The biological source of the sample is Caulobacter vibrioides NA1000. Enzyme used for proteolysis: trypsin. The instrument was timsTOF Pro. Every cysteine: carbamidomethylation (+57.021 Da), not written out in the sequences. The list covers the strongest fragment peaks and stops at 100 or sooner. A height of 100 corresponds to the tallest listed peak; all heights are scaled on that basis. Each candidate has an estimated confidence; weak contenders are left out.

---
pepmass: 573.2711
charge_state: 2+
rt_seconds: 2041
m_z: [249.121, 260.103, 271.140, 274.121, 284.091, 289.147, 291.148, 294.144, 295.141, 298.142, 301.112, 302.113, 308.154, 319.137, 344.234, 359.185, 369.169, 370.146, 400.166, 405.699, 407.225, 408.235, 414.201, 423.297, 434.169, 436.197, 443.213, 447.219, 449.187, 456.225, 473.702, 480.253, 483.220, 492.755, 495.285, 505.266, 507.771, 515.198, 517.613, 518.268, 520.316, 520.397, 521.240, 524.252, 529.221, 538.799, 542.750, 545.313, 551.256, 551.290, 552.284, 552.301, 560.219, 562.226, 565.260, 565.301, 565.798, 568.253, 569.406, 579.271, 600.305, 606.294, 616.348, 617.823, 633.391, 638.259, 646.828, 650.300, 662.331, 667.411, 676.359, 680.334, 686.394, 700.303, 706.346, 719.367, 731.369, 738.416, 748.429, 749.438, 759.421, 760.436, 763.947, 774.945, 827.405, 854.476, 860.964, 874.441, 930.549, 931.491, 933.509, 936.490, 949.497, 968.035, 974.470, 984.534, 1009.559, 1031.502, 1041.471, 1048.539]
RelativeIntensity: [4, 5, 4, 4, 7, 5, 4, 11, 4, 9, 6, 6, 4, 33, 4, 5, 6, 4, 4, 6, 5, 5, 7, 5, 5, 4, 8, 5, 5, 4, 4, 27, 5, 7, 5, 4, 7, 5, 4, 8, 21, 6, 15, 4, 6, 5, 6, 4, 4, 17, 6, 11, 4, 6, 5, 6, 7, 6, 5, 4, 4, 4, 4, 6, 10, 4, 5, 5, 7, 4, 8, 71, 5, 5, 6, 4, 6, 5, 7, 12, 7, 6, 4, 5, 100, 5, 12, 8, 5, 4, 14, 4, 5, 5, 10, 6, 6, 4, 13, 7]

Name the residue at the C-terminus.
Arginine, i.e. R.

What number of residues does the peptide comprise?
Residues: 10.

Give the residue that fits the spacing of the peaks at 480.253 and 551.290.
Gap of 71.037 observed, consistent with residue mass 71.037 for alanine (A).

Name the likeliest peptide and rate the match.
NGFFEAYAAR
Estimated probability: 99%
Other candidates: none

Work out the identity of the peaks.
480.253 (y4) | 551.290 (y5) | 680.334 (y6) | 827.405 (y7) | 414.201 (y7^2+) | 974.470 (y8) | 1031.502 (y9) | 319.137 (b3) | 662.331 (y6-H2O) | 405.699 (y7-NH3^2+) | 302.113 (b3-NH3) | 449.187 (b4-NH3) | 291.148 (a3)

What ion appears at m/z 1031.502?
Assignment for m/z 1031.502: y9, i.e. the last 9 residues (GFFEAYAAR), charge 1+.